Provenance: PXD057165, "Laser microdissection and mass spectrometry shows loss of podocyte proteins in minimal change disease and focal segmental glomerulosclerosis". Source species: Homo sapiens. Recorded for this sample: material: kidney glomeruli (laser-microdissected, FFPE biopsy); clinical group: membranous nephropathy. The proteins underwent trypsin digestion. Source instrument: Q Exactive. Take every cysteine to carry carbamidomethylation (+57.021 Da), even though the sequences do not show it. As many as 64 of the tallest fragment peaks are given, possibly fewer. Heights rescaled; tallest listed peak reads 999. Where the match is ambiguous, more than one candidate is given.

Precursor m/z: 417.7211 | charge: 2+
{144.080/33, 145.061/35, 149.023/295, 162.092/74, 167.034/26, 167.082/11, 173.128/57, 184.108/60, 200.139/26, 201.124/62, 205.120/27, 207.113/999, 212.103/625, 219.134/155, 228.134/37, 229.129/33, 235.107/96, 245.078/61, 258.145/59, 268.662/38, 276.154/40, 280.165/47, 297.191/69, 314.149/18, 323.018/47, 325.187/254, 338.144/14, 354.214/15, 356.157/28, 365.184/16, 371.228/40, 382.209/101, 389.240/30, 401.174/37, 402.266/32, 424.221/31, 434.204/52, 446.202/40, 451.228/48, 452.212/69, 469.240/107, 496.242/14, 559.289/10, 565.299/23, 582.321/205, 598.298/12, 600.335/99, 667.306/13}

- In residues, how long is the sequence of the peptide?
  It has 8 residues.

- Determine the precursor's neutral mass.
  833.428 Da; that is (m/z − 1.00728) times 2.

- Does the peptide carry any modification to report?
  No, there is none to report.

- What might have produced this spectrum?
  SFPNIGSL, 98%

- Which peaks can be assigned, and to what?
  207.113: a2+; 212.103: internal PN; 325.187: internal PNI; 582.321: y6-H2O+; 219.134: y2+; 469.240: internal PNIGS; 382.209: internal PNIG; 600.335: y6+; 235.107: b2+; 201.124: y2-H2O+; 184.108: internal PN-CO; 258.145: y3-H2O+; 446.202: b4+; 276.154: y3+; 371.228: y4-H2O+; 228.134: internal NI; 145.061: internal GS; 389.240: y4+; 200.139: internal NI-CO; 314.149: b3-H2O+; 598.298: b6-H2O+; 559.289: b5+

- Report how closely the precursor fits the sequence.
  The expected m/z is 417.7214, making the error -0.8 ppm.